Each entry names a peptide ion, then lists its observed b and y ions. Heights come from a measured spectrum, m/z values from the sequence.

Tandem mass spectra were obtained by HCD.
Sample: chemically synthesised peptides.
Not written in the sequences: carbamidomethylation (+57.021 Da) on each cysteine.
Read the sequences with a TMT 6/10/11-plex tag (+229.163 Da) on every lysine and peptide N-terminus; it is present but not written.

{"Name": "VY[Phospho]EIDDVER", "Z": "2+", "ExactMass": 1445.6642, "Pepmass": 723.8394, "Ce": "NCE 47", "mzs": [175.12,304.16,329.24,403.23,518.26,572.27,633.28,701.31,746.37,814.39,929.42,1044.45], "intensities": [100,13,33,57,33,23,6,32,6,6,10,15], "annotation": ["y1","y2","b1","y3","y4","b2","y5","b3","y6","b4","b5","b6"]}

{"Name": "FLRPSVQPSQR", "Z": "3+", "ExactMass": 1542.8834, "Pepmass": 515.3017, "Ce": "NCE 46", "mzs": [175.12,244.13,303.18,323.72,372.24,377.24,390.21,415.76,449.74,465.29,487.26,490.32,527.79,529.32,577.85,584.33,615.32,621.36,646.42,685.39,714.39,801.42,830.51,898.47,929.58,1057.64], "intensities": [100,4,11,16,5,97,20,28,3,23,90,49,2,38,3,2,19,4,5,4,16,20,4,67,6,7], "annotation": ["y1","y4(2+)","y2","b3(2+)","b4(2+)","b1","y3","b5(2+)","y8(2+)","b6(2+)","y4","b2","y9(2+)","b7(2+)","b8(2+)","y10(2+)","y5","b9(2+)","b3","b10(2+)","y6","y7","b5","y8","b6","b7"]}

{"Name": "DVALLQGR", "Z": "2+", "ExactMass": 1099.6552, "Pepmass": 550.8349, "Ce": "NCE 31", "mzs": [175.12,232.14,345.20,360.20,444.27,473.28,515.30,586.37,628.39,657.40,741.47,756.47,869.53,926.55], "intensities": [31,5,57,4,22,4,39,5,100,39,72,62,31,15], "annotation": ["y1","y2","b1","y3","b2","y4","b3","y5","b4","y6","b5","y7","b6","b7"]}

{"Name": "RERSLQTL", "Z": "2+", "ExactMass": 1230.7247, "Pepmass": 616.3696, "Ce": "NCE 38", "mzs": [132.10,233.15,379.73,386.27,436.27,500.30,515.31,550.82,717.43,846.47,871.53], "intensities": [19,53,26,56,50,89,53,100,55,44,10], "annotation": ["y1","y2","b4(2+)","b1","b5(2+)","b6(2+)","b2","b7(2+)","y6","y7","b5"]}

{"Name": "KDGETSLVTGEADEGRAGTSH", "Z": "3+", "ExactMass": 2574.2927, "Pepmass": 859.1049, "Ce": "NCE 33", "mzs": [156.08,243.11,351.73,407.69,444.76,472.22,495.29,500.73,538.80,593.76,595.35,644.28,644.88,685.34,693.82,695.40,702.46,723.91,788.44,814.38,823.95,881.47,929.41,945.99,1000.44,1052.55,1076.60,1088.07,1129.49,1167.10,1186.51,1189.68,1210.62,1287.56,1386.62], "intensities": [27,7,21,3,17,3,10,4,48,6,100,11,98,12,3,35,6,11,33,25,11,21,15,7,16,5,4,3,8,4,30,8,18,42,11], "annotation": ["y1","y2","b2(2+)","y8(2+)","b4(2+)","y5","b5(2+)","y10(2+)","b6(2+)","y12(2+)","b7(2+)","y13(2+)","b8(2+)","y7","y14(2+)","b9(2+)","b2","b10(2+)","b11(2+)","y8","b12(2+)","b13(2+)","y9","b14(2+)","y10","b16(2+)","b6","b17(2+)","y11","b19(2+)","y12","b7","b20(2+)","y13","y14"]}

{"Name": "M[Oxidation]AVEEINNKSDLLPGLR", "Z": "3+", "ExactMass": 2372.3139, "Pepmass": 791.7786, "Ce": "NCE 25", "mzs": [175.12,442.28,668.45,671.41,752.42,784.97,853.45,966.53,999.07,1100.11], "intensities": [29,29,71,14,14,14,100,43,29,14], "annotation": ["y1","y4","y6","y10(2+)","b9(2+)","y12(2+)","b11(2+)","b13(2+)","y16(2+)","b16(2+)"]}

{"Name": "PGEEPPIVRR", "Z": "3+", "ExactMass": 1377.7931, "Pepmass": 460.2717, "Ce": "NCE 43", "mzs": [175.12,320.72,331.22,369.24,384.24,430.29,513.29,526.80,543.37,640.43,642.33,737.48,739.38,866.52,949.52,1052.58], "intensities": [60,28,2,18,37,7,100,2,6,21,59,8,2,1,1,1], "annotation": ["y1","y5(2+)","y2","y6(2+)","b2","y3","b3","y9(2+)","y4","y5","b4","y6","b5","y7","b7","y9"]}

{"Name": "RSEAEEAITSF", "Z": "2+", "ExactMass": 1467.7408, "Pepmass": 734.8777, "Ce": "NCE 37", "mzs": [166.09,253.12,354.17,386.27,401.72,466.24,467.25,473.30,501.76,558.30,602.35,608.82,652.34,673.38,802.43,931.47,1002.51,1115.59,1216.64], "intensities": [26,23,3,4,13,82,7,1,100,29,7,9,4,3,13,54,73,16,3], "annotation": ["y1","y2","y3","b1","b5(2+)","b6(2+)","y4","b2","b7(2+)","b8(2+)","b3","b9(2+)","b10(2+)","b4","b5","b6","b7","b8","b9"]}

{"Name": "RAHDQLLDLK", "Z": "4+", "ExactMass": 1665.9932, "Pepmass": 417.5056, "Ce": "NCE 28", "mzs": [245.18,279.82,317.52,355.20,376.28,393.55,419.23,475.77,489.36,532.31,589.83,604.39,717.47], "intensities": [5,6,1,25,75,4,92,100,26,14,80,37,1], "annotation": ["y2(2+)","b5(3+)","b6(3+)","b4(2+)","y1","b8(3+)","b5(2+)","b6(2+)","y2","b7(2+)","b8(2+)","y3","y4"]}

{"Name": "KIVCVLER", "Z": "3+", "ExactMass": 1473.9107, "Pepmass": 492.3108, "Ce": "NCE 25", "mzs": [175.12,294.22,350.76,400.29,480.31,516.31,529.84,586.39,650.91,676.34,775.41,888.50], "intensities": [60,20,17,28,21,3,37,37,100,12,10,10], "annotation": ["y1","b1(2+)","b2(2+)","b3(2+)","b4(2+)","y4","b5(2+)","b6(2+)","b7(2+)","y5","y6","y7"]}

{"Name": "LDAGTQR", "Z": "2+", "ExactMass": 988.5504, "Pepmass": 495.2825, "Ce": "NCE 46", "mzs": [175.12,303.18,343.25,458.28,461.25,529.32,532.28,586.34,647.31,687.39], "intensities": [100,9,21,71,5,20,68,43,10,4], "annotation": ["y1","y2","b1","b2","y4","b3","y5","b4","y6","b5"]}

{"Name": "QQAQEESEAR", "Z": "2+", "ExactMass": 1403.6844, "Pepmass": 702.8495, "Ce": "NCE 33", "mzs": [175.12,246.16,358.23,462.23,486.29,557.32,591.27,685.38,814.43,848.37,919.41,943.47,1030.50,1047.47,1159.54], "intensities": [31,100,40,43,28,20,17,20,29,17,28,35,16,25,53], "annotation": ["y1","y2","b1","y4","b2","b3","y5","b4","b5","y7","y8","b6","b7","y9","b8"]}

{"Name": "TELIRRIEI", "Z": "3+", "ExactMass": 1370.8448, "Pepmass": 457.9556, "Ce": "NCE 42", "mzs": [132.10,261.14,331.22,400.26,421.77,456.80,460.26,499.82,530.33,573.34,686.43,842.53], "intensities": [15,3,32,20,11,10,100,3,12,41,9,5], "annotation": ["y1","y2","b1","y6(2+)","b5(2+)","y7(2+)","b2","b6(2+)","y4","b3","b4","b5"]}